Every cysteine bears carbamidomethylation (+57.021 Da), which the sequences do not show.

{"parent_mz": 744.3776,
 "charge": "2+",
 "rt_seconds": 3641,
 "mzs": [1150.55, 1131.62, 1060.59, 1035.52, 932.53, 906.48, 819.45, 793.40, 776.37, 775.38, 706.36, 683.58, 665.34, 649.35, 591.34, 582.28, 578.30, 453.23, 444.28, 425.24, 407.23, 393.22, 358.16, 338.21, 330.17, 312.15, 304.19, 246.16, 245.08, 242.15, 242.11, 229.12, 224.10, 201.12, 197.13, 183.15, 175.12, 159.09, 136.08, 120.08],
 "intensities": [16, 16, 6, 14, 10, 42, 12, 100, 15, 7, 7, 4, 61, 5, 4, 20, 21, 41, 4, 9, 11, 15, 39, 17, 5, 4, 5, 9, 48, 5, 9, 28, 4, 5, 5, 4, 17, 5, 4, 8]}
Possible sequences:
- [-17.0265]-QILDEIQSGQFAR (confidence 0.99)
Share of listed intensity explained: 82%
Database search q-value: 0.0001
Source protein: Ketol-acid reductoisomerase (NADP(+)) (ilvC, P29107)
Position in protein: 277-289
Organism: Synechocystis sp.
Neutral mass: 1486.741 Da
Peaks accounted for: 175.12 [y1], 246.16 [y2], 393.22 [y3], 578.30 [y5], 665.34 [y6], 793.40 [y7], 906.48 [y8], 1035.52 [y9], 1150.55 [y10], 338.21 [b3], 453.23 [b4], 582.28 [b5], 775.38 [y7-H2O], 776.37 [y7-NH3], 197.13 [a2], 425.24 [a4], 201.12 [LD-CO internal], 229.12 [LD internal], 242.15 [IQ internal], 245.08 [DE internal], 358.16 [LDE internal], 120.08 [immonium F]

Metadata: Species: Synechocystis sp. PCC 6803 substr. GT-I. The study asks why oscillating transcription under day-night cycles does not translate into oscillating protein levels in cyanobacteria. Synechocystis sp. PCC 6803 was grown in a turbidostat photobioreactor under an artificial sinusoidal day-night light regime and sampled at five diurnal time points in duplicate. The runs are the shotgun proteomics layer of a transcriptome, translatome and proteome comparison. Sample conditions: strain: PCC 6803 substrain GT-I; material: cells; medium: BG-11; setting: turbidostat photobioreactor, artificial day-night light regime, 7% CO2. The digestion used trypsin. Peptides were fragmented with HCD and the spectra were recorded on Q Exactive HF.